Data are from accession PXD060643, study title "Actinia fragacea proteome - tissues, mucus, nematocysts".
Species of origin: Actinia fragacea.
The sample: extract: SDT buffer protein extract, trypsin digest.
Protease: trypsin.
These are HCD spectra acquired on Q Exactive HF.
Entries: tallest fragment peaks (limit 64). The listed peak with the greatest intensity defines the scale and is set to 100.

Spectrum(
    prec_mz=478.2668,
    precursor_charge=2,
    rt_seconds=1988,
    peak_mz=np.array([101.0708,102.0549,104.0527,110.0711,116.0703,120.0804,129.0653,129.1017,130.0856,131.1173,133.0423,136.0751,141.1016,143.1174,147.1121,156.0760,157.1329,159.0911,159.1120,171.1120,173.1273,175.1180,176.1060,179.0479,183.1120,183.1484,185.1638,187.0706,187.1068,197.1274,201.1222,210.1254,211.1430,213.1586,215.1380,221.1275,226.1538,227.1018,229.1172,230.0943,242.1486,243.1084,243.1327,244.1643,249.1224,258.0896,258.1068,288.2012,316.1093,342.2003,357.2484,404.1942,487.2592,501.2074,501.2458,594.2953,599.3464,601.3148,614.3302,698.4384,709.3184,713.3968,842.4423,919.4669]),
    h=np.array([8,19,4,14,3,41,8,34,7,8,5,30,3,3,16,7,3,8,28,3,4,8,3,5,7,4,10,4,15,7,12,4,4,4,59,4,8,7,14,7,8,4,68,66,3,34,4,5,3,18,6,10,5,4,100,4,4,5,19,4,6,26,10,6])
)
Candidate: LEVIPC(+57.02)PK (99%)
Modifications: carbamidomethylation on C6
Elemental formula: C43H74N10O12S
Theoretical neutral mass: 954.5208 Da
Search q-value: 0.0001
Peptide ends: one end was not made by the enzyme
Fragment matches:
E immonium 102.0549
y1-H2O 129.1017
y1-NH3 130.0856
C(cam) immonium 133.0423
y1 147.1121
internal-IP-CO 183.1484
internal-VI-CO 185.1638
internal-EV-CO 201.1222
internal-IP 211.1430
internal-VI 213.1586
a2 215.1380
y2-H2O 226.1538
internal-EV 229.1172
internal-PC(+57.02)-CO 230.0943
b2 243.1327
y2 244.1643
internal-PC(+57.02) 258.0896
b3 342.2003
y3 404.1942
y4 501.2458
y5 614.3302
y6 713.3968
y7 842.4423